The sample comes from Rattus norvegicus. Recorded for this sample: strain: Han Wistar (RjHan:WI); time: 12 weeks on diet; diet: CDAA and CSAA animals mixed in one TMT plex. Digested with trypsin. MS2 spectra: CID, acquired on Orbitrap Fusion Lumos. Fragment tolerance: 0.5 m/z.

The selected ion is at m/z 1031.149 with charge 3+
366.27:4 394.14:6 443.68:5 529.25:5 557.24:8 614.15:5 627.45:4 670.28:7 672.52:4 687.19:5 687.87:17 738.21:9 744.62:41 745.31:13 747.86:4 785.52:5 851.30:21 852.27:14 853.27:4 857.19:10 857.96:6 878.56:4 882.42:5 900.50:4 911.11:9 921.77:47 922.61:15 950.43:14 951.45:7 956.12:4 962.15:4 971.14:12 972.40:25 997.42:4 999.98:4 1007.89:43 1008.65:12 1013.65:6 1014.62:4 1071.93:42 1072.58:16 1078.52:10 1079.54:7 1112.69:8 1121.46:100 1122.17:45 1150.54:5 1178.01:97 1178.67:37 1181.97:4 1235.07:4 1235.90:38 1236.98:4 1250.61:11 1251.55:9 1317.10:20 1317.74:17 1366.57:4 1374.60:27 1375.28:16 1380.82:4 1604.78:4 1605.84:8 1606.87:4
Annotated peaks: 738.21: y5, 851.30: y6 +L, 950.43: y7 +V, 1078.52: y8 +Q, 1250.61: y10 +TA, 1604.78: y13 +PQE, 443.68: b5++, 744.62: b10++, 857.19: b12++ +PQ, 921.77: b13++ +E, 972.40: b14++ +T, 1007.89: b15++ +A, 1071.93: b16++ +Q, 1121.46: b17++ +V, 1178.01: b18++ +L, 1235.07: b19++ +D, 1317.10: b20++ +Y, 1374.60: b21++ +D, 852.27: y6 M+1, 951.45: y7 M+1, 1079.54: y8 M+1, 1251.55: y10 M+1
Sequence: (tmt)-QGWERPGWFNPQETAQVLDYDYY
ID confidence: 0.99
Mods: a TMT 6/10/11-plex tag on the N-terminus; Molecular formula: C141[13C]4H196N33[15N]O42; Matched intensity: 59%; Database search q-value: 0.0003; Source protein: Sarcosine dehydrogenase, mitochondrial (Sardh, Q64380); Residues: 504-526; Organism: Rattus norvegicus; Peptide ends: one end was not made by the enzyme